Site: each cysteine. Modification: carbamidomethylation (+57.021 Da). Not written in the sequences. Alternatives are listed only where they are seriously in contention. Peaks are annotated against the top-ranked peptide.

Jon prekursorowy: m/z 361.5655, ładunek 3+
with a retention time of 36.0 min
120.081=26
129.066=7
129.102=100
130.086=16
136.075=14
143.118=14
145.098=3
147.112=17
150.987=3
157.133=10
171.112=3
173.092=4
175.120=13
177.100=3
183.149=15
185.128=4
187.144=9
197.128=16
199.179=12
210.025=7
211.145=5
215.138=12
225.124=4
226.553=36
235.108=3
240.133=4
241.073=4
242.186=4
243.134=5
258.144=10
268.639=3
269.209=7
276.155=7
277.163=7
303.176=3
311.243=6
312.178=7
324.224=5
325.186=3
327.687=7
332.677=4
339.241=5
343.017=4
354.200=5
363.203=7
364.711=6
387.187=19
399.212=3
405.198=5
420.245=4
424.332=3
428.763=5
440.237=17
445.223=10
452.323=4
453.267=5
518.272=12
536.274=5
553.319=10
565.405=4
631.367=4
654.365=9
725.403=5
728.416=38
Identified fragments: 129.102 = y1-H2O, 130.086 = y1-NH3, 147.112 = y1, 199.179 = a2, 258.144 = y2-H2O, 276.155 = y2, 339.241 = int. IKP, 364.711 = y6 2+, 387.187 = y3-H2O, 405.198 = y3, 420.245 = y7-NH3 2+, 428.763 = y7 2+, 452.323 = b4, 453.267 = int. PIIE, 518.272 = y4, 565.405 = b5, 631.367 = y5, 728.416 = y6
Call: LIKPIIEEK (prob. 99%)
Chemical formula: C51H91N11O14; Monoisotopic mass: 1081.6747 Da; Precursor mass error: -0.0 ppm; Matched intensity: 43%; Bond coverage: 7 of 8; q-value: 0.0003; Taxon: Fervidobacterium changbaicum; Order taken from the database: none

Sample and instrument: Sample organism: Fervidobacterium changbaicum. The sample: strain: CBS-1; genome: CP026721. Proteins were proteolysed with trypsin. Which instrument? Orbitrap Exploris 480.